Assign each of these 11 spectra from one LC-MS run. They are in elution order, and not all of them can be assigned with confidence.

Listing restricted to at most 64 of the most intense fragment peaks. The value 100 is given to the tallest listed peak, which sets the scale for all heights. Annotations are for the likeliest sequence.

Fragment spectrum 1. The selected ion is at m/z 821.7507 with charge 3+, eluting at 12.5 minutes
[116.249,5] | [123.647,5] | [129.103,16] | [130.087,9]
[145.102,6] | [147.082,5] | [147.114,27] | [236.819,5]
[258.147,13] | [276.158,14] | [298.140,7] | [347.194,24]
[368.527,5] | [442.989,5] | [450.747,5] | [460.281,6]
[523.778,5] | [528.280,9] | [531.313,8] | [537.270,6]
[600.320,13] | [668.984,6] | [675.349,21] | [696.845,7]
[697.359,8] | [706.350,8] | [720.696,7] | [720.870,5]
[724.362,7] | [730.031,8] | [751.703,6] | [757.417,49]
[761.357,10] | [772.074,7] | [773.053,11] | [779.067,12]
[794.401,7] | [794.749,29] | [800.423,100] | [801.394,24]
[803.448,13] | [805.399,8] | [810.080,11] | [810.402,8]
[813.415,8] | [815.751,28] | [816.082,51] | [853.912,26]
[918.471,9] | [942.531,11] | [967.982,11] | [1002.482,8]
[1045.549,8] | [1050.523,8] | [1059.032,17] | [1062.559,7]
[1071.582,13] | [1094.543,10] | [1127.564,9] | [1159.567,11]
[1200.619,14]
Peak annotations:
| m/z | ion |
|---|---|
| 147.114 | y1 +K |
| 276.158 | y2 +E |
| 347.194 | y3 +A |
| 460.281 | y4 +I |
| 531.313 | y5 +A |
| 757.417 | y7 +PE |
| 942.531 | y9 +GK |
| 1071.582 | y10 +E |
| 1200.619 | y11 +E |
| 528.280 | b4 |
| 675.349 | b5 +F |
| 803.448 | b6 +K |
| 1045.549 | b8 +NQ |
| 696.845 | b11(2+) +AM(ox)E |
| 761.357 | b12(2+) +E |
| 853.912 | b14(2+) +GK |
| 1002.482 | b17(2+) +PEA |
| 1059.032 | b18(2+) +I |
| 1094.543 | b19(2+) +A |
| 129.103 | y1-H2O |
| 130.087 | y1-NH3 |
| 258.147 | y2-H2O |
| 1050.523 | b18-NH3(2+) |
| 815.751 | precursor-H2O(3+) |
| 816.082 | precursor-NH3(3+) |
| 298.140 | PEA internal |
Proposed sequence: EREIFKNQAM(ox)EEGKPEAIAEK [99%]
Theoretical neutral mass: 2462.2111 Da; Precursor mass error: +7.8 ppm; Matched intensity: 52%; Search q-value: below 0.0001; Residues the ladder does not order: E1-I4, N7-Q8, A9-M10, G13-K14, P15-E16

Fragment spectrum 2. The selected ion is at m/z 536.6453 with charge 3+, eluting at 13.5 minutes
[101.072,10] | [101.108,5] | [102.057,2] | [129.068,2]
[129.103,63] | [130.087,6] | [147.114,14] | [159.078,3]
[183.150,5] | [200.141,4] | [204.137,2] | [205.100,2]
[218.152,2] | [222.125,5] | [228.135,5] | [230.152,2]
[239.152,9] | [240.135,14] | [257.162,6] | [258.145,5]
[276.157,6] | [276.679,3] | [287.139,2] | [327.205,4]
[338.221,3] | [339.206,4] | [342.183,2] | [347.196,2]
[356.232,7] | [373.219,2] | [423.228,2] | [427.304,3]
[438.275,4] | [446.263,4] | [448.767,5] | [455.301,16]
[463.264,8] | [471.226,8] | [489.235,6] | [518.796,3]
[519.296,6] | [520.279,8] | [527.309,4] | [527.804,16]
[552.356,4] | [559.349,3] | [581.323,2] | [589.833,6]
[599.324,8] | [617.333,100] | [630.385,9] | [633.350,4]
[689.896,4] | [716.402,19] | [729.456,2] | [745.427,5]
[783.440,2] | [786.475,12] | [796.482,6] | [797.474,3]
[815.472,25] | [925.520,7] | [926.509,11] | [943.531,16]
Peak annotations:
| m/z | ion |
|---|---|
| 147.114 | y1 +K |
| 783.440 | y6 |
| 448.767 | y7(2+) +I |
| 589.833 | y10(2+) +PAN |
| 633.350 | y11(2+) +S |
| 689.896 | y12(2+) +L |
| 230.152 | b2 +TK |
| 129.103 | y1-H2O |
| 130.087 | y1-NH3 |
| 745.427 | y13-NH3(2+) |
| 101.108 | imm K |
| 102.057 | imm E |
Proposed sequence: TKLSPANIKELEHK [85%]
Theoretical neutral mass: 1606.9043 Da; Precursor mass error: +6.1 ppm; Matched intensity: 22%; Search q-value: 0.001; Residues the ladder does not order: T1-K2, P5-N7, K9-H13
Probable co-eluting peptide: KQVVPPFEK, charge 2, m/z 536.32; its peaks: b2 257.162, y2 276.157, b3 356.232, y3 423.228, b4 455.301, y4 520.279, b5 552.356, y5 617.333, y6 716.402, b7 796.482, y7 815.472, b8 925.520, y8 943.531

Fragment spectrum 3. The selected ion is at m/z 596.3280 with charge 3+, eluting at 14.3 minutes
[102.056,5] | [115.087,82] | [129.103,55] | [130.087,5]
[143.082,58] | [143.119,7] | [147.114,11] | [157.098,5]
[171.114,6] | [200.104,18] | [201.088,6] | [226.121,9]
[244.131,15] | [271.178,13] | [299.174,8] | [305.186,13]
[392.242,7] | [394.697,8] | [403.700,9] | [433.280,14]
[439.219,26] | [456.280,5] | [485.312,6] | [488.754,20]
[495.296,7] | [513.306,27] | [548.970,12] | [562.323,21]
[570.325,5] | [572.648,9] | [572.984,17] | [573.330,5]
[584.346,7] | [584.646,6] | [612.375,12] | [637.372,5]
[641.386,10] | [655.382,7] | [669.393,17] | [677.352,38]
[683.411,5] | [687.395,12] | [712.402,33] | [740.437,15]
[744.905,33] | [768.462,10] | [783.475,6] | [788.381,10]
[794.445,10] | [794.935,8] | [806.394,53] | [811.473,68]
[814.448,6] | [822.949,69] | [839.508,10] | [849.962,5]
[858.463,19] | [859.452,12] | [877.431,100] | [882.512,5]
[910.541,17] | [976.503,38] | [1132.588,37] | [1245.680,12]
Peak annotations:
| m/z | ion |
|---|---|
| 147.114 | y1 +K |
| 305.186 | y3 +SA |
| 433.280 | y4 +K |
| 562.323 | y5 +E |
| 677.352 | y6 +D |
| 806.394 | y7 +E |
| 403.700 | y7(2+) |
| 877.431 | y8 +A |
| 439.219 | y8(2+) |
| 976.503 | y9 +V |
| 488.754 | y9(2+) |
| 1132.588 | y11 +GV |
| 1245.680 | y12 +L |
| 687.395 | y13(2+) +K |
| 744.905 | y14(2+) +D |
| 794.445 | y15(2+) +V |
| 822.949 | y16(2+) +G |
| 548.970 | y16(3+) |
| 858.463 | y17(2+) +A |
| 572.648 | y17(3+) |
| 143.082 | b2 +AA |
| 200.104 | b3 +G |
| 299.174 | b4 +V |
| 655.382 | b7 +DKL |
| 712.402 | b8 +G |
| 811.473 | b9 +V |
| 910.541 | b10 +V |
| 129.103 | y1-H2O |
| 130.087 | y1-NH3 |
| 788.381 | y7-H2O |
| 394.697 | y7-H2O(2+) |
| 849.962 | y17-NH3(2+) |
| 637.372 | b7-H2O |
| 115.087 | a2 |
| 271.178 | a4 |
| 783.475 | a9 |
| 143.119 | LG-CO internal |
| 157.098 | GV internal |
| 171.114 | LG internal |
| 201.088 | AE internal |
| 244.131 | DK internal |
| 102.056 | imm E |
| 572.984 | y17(3+) 13C |
Proposed sequence: AAGVDKLGVVAEDEKSAK [99%]
Theoretical neutral mass: 1785.9472 Da; Precursor mass error: +8.3 ppm; Matched intensity: 84%; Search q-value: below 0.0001; Residues the ladder does not order: S16-A17

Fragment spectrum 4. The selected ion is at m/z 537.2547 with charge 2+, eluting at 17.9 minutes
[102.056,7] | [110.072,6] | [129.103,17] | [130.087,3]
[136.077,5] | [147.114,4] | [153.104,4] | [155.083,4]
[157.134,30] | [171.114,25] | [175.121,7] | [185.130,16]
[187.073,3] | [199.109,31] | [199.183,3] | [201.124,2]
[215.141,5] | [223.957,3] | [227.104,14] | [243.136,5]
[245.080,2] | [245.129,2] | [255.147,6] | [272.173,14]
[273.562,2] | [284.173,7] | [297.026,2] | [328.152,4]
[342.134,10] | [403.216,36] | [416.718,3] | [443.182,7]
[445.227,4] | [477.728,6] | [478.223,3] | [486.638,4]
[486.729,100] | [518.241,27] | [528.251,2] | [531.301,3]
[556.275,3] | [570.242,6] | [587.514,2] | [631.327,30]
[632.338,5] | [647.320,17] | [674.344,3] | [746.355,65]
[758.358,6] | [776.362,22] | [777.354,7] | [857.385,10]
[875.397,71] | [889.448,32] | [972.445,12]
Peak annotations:
| m/z | ion |
|---|---|
| 175.121 | y1 +R |
| 272.173 | y2 +P |
| 403.216 | y3 +M |
| 518.241 | y4 +D |
| 631.327 | y5 +L |
| 746.355 | y6 +D |
| 875.397 | y7 +E |
| 972.445 | y8 +P |
| 486.729 | y8(2+) |
| 199.109 | b2 +TP |
| 328.152 | b3 +E |
| 443.182 | b4 +D |
| 255.147 | y2-NH3 |
| 857.385 | y7-H2O |
| 477.728 | y8-H2O(2+) |
| 171.114 | a2 |
| 528.251 | precursor-H2O(2+) |
| 227.104 | PE internal |
| 245.080 | ED internal |
| 342.134 | PED internal |
| 570.242 | PEDLD internal |
| 102.056 | imm E |
Proposed sequence: TPEDLDMPR [99%]
Theoretical neutral mass: 1072.4859 Da; Precursor mass error: +8.3 ppm; Matched intensity: 67%; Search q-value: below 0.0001; Residues the ladder does not order: none

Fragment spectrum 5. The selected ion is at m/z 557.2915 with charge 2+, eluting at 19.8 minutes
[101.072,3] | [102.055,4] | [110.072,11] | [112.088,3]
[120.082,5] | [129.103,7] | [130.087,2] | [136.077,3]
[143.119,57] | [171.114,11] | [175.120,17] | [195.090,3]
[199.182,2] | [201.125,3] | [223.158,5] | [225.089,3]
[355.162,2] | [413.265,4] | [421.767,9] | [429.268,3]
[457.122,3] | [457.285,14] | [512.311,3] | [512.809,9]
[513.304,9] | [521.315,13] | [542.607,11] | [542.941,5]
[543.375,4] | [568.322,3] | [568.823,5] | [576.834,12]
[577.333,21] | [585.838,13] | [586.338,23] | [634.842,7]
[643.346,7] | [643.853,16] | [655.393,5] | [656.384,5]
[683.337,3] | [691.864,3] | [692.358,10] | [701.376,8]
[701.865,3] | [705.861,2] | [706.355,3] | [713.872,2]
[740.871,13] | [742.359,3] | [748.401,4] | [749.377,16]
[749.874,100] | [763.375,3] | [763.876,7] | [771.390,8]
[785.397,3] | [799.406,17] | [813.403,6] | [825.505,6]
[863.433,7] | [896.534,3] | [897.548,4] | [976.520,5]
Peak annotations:
| m/z | ion |
|---|---|
| 175.120 | y1 +R |
| 748.401 | y6 |
| 863.433 | y7 +D |
| 976.520 | y8 +L |
| 223.158 | a2 |
| 102.055 | imm E |
| 110.072 | imm H |
| 112.088 | imm R-NH3 |
| 136.077 | imm Y |
Proposed sequence: HLDLPEYAR [90%]
Theoretical neutral mass: 1112.5615 Da; Precursor mass error: +6.3 ppm; Matched intensity: 10%; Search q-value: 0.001; Residues the ladder does not order: L4-A8

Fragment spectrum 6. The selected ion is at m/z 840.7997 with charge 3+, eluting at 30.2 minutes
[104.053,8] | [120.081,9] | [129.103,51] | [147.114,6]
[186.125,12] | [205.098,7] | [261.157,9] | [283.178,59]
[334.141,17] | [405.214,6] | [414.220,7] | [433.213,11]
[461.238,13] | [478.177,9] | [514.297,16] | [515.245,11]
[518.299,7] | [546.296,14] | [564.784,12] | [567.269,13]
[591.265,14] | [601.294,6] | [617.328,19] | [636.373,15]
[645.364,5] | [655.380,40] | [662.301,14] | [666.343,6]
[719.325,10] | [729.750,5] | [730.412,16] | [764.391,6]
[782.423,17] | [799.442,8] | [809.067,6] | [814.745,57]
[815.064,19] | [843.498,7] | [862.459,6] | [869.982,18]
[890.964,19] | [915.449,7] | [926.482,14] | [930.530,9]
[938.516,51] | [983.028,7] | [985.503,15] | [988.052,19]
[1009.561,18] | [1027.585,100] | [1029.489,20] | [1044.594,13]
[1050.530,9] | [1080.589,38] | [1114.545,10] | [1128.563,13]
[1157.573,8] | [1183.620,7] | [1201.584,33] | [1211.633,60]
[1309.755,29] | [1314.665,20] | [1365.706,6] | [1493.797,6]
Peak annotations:
| m/z | ion |
|---|---|
| 147.114 | y1 +K |
| 261.157 | y3 +GG |
| 461.238 | y5 +AE |
| 617.328 | y7 +GV |
| 730.412 | y8 +L |
| 843.498 | y9 +L |
| 930.530 | y10 +S |
| 1027.585 | y11 +P |
| 514.297 | y11(2+) |
| 1309.755 | y14 +PGK |
| 655.380 | y14(2+) |
| 869.982 | y19(2+) |
| 988.052 | y21(2+) +VH |
| 1044.594 | y22(2+) +L |
| 729.750 | y23(3+) +V |
| 205.098 | b2 +FG |
| 334.141 | b3 +E |
| 433.213 | b4 +V |
| 546.296 | b5 +L |
| 645.364 | b6 +V |
| 782.423 | b7 +H |
| 938.516 | b9 +GV |
| 1009.561 | b10 +A |
| 1080.589 | b11 +A |
| 1211.633 | b12 +M |
| 1365.706 | b14 +PG |
| 1493.797 | b15 +K |
| 129.103 | y1-H2O |
| 186.125 | y2-H2O |
| 405.214 | a4 |
| 518.299 | a5 |
| 283.178 | PGK internal |
| 414.220 | MPGK internal |
| 104.053 | imm M |
| 120.081 | imm F |
Proposed sequence: FGEVLVHGVAAMPGKPSLLGVAEGGK [99%]
Theoretical neutral mass: 2519.3570 Da; Precursor mass error: +8.0 ppm; Matched intensity: 65%; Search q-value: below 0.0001; Residues the ladder does not order: F1-G2, G8-V9, P13-G14, G20-V21, A22-E23

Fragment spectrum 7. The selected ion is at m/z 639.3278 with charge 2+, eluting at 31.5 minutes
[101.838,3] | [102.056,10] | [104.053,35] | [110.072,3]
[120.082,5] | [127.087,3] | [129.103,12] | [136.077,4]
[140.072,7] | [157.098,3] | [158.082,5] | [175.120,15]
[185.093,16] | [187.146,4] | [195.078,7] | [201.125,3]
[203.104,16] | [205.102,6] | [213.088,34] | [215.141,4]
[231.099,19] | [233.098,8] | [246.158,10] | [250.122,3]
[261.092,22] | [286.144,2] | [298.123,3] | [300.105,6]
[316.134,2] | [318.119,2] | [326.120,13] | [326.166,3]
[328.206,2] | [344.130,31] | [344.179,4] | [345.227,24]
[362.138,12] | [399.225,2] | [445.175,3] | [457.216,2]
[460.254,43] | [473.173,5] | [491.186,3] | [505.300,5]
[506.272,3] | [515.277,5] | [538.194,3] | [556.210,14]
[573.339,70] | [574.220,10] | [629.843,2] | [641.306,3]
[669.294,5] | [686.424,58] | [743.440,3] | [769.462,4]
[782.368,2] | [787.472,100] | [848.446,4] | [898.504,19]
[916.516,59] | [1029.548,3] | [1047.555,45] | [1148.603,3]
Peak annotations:
| m/z | ion |
|---|---|
| 175.120 | y1 +R |
| 246.158 | y2 +A |
| 345.227 | y3 +V |
| 460.254 | y4 +D |
| 573.339 | y5 +L |
| 686.424 | y6 +L |
| 787.472 | y7 +T |
| 916.516 | y8 +E |
| 1047.555 | y9 +M |
| 1148.603 | y10 +T |
| 231.099 | b2 +ET |
| 362.138 | b3 +M |
| 491.186 | b4 +E |
| 769.462 | y7-H2O |
| 898.504 | y8-H2O |
| 1029.548 | y9-H2O |
| 515.277 | y9-H2O(2+) |
| 213.088 | b2-H2O |
| 344.130 | b3-H2O |
| 473.173 | b4-H2O |
| 574.220 | b5-H2O |
| 102.056 | a1 |
| 203.104 | a2 |
| 187.146 | TL-CO internal |
| 205.102 | TM-CO internal |
| 215.141 | TL internal |
| 233.098 | TM internal |
| 261.092 | ME internal |
| 286.144 | DVA internal |
| 399.225 | LDVA internal |
| 104.053 | imm M |
Proposed sequence: ETMETLLDVAR [99%]
Theoretical neutral mass: 1276.6333 Da; Precursor mass error: +6.1 ppm; Matched intensity: 81%; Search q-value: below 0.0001; Residues the ladder does not order: none

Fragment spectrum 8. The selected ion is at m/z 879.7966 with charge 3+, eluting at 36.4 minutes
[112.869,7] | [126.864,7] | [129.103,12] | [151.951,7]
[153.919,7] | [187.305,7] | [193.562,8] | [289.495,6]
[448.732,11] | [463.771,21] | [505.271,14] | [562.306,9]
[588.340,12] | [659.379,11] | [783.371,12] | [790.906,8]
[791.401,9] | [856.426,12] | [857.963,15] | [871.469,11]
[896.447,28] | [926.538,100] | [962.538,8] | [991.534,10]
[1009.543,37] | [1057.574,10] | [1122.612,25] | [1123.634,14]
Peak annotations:
| m/z | ion |
|---|---|
| 588.340 | y6 |
| 659.379 | y7 +A |
| 926.538 | y10 +PGL |
| 463.771 | y10(2+) |
| 1057.574 | y11 +M |
| 871.469 | y17(2+) |
| 783.371 | b7 |
| 896.447 | b8 +L |
| 448.732 | b8(2+) |
| 1009.543 | b9 +L |
| 505.271 | b9(2+) |
| 1122.612 | b10 +I |
| 790.906 | b14(2+) |
| 856.426 | b15(2+) +M |
| 129.103 | y1-H2O |
| 991.534 | b9-H2O |
| 791.401 | b14(2+) 13C |
Proposed sequence: ERPGDIDLLITDQNMPGLAGAELAK [90%]
Theoretical neutral mass: 2636.3480 Da; Precursor mass error: +7.6 ppm; Matched intensity: 78%; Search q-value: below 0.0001; Residues the ladder does not order: E1-D7, T11-N14, P16-L18, G20-K25

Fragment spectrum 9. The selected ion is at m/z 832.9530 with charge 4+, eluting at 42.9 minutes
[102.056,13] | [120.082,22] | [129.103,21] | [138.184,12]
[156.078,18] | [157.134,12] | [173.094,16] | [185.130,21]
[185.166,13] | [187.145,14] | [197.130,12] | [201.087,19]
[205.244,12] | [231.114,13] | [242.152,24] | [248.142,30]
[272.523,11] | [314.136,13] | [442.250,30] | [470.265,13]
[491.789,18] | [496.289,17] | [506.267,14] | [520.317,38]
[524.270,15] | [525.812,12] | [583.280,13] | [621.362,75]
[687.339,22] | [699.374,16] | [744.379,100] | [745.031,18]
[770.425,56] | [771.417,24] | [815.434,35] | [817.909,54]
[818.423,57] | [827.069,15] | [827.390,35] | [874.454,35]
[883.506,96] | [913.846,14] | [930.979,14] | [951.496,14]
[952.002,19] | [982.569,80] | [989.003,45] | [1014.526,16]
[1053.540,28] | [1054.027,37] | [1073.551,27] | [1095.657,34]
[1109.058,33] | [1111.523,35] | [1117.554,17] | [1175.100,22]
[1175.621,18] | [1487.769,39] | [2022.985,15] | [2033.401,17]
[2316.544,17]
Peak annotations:
| m/z | ion |
|---|---|
| 1073.551 | y9 |
| 1487.769 | y13 |
| 744.379 | y13(2+) |
| 817.909 | y14(2+) +F |
| 874.454 | y15(2+) +L |
| 989.003 | y17(2+) +TQ |
| 1053.540 | y18(2+) +E |
| 1117.554 | y19(2+) +Q |
| 699.374 | b6 |
| 770.425 | b7 +A |
| 883.506 | b8 +I |
| 442.250 | b8(2+) |
| 982.569 | b9 +V |
| 491.789 | b9(2+) |
| 1095.657 | b10 +L |
| 506.267 | y4-NH3 |
| 687.339 | y12-NH3(2+) |
| 1109.058 | y19-NH3(2+) |
| 157.134 | IA-CO internal |
| 185.130 | IA internal |
| 242.152 | LQ internal |
| 470.265 | VLQE internal |
| 102.056 | imm E |
| 120.082 | imm F |
Proposed sequence: SLRDNIAIVLQETQLFPMSVHDNIAYGKR [90%]
Theoretical neutral mass: 3327.7398 Da; Precursor mass error: +12.9 ppm; Matched intensity: 52%; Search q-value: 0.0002; Residues the ladder does not order: S1-I6, T13-Q14, P17-V20, H21-R29

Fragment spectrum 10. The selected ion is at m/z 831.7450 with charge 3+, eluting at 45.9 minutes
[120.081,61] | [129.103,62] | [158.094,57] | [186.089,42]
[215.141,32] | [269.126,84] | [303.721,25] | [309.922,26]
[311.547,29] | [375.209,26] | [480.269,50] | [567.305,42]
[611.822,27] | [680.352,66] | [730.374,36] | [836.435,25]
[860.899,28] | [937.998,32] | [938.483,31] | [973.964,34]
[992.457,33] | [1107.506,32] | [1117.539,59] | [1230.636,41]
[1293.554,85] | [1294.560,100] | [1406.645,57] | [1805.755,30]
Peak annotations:
| m/z | ion |
|---|---|
| 480.269 | y4 |
| 567.305 | y5 +S |
| 730.374 | y6 +Y |
| 992.457 | y8 +DF |
| 1107.506 | y9 +D |
| 1293.554 | y11 +GE |
| 1406.645 | y12 +I |
| 973.964 | y17(2+) |
| 186.089 | b2 +NA |
| 269.126 | b3-H2O |
| 158.094 | a2 |
| 215.141 | TL internal |
| 120.081 | imm F |
| 1294.560 | y11 13C |
Proposed sequence: NATLFNLVDVIGEDDFYSPAHR [90%]
Theoretical neutral mass: 2492.1972 Da; Precursor mass error: +6.4 ppm; Matched intensity: 60%; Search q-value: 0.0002; Residues the ladder does not order: N1-A2, T3-F5, N6-V10, G12-E13, D15-F16, P19-R22

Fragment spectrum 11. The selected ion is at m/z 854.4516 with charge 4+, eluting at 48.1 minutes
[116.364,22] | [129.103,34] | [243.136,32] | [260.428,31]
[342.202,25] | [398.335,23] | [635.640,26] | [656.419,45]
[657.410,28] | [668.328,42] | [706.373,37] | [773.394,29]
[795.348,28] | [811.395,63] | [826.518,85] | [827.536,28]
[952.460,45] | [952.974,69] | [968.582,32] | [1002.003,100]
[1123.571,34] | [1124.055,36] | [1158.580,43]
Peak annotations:
| m/z | ion |
|---|---|
| 656.419 | y6 |
| 826.518 | y8 +GL |
| 968.582 | y10 +AA |
| 811.395 | b14(2+) |
| 952.460 | b17(2+) +PNA |
| 1002.003 | b18(2+) +V |
| 668.328 | b18(3+) |
| 1158.580 | b21(2+) +LEA |
| 243.136 | LE internal |
| 342.202 | VLE internal |
Proposed sequence: RADLFVFPSRDEGMPNAVLEAMAAGLPVIATR [60%]

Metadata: Sample conditions: material: cells; genotype: wild type; treatment: electron donor: ethanol; dose: 20 mM; medium: sulfate basal medium with cobalt and vitamin B12; time: mid-exponential phase. The sample was digested using trypsin. Instrument: Orbitrap Exploris 480; fragmentation: HCD.